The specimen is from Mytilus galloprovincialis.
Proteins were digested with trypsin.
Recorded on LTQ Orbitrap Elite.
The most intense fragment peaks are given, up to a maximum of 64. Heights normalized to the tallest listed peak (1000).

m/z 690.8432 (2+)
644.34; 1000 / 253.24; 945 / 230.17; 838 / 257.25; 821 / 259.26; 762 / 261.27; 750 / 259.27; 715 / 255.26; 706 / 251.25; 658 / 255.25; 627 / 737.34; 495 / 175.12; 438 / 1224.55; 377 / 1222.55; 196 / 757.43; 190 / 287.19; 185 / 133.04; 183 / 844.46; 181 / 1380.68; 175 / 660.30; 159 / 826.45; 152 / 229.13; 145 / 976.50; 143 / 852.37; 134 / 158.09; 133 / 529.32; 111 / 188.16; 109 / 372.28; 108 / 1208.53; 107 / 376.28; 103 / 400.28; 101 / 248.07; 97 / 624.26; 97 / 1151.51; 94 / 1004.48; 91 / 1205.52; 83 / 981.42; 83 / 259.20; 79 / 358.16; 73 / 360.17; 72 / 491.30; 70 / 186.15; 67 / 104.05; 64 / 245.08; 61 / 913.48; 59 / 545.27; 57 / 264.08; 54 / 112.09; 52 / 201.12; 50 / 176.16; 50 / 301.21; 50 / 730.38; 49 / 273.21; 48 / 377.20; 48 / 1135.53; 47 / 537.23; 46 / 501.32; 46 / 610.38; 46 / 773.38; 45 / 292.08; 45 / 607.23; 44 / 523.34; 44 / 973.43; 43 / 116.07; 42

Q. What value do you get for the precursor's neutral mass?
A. 1379.672 Da, the result of (m/z minus 1.00728) times 2.

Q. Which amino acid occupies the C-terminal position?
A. Arginine, i.e. R.

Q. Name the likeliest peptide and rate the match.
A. [TMT6plex]-GIEDISC[Carbamidomethyl]MAR
Confidence in the match: near certain, 99%

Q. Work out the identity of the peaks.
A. y(1) (175.12); y(3) (377.20); y(4) (537.23); y(5) (624.26); y(6) (737.34); y(7) (852.37); y(8) (981.42); b(1) (287.19); b(2) (400.28); b(3) (529.32); b(4) (644.34); b(5) (757.43); b(6) (844.46); b(7) (1004.48); b(8) (1135.53); y(1)-NH3 (158.09); y(2)-NH3 (229.13); y(3)-NH3 (360.17); y(5)-NH3 (607.23); b(6)-H2O (826.45); a(1) (259.20); a(2) (372.28); a(3) (501.32); a(7) (976.50); prec (1380.68); int(IED) (358.16); immonium M (104.05); immonium R-NH3 (112.09); immonium C(cam) (133.04); whole tag (230.17)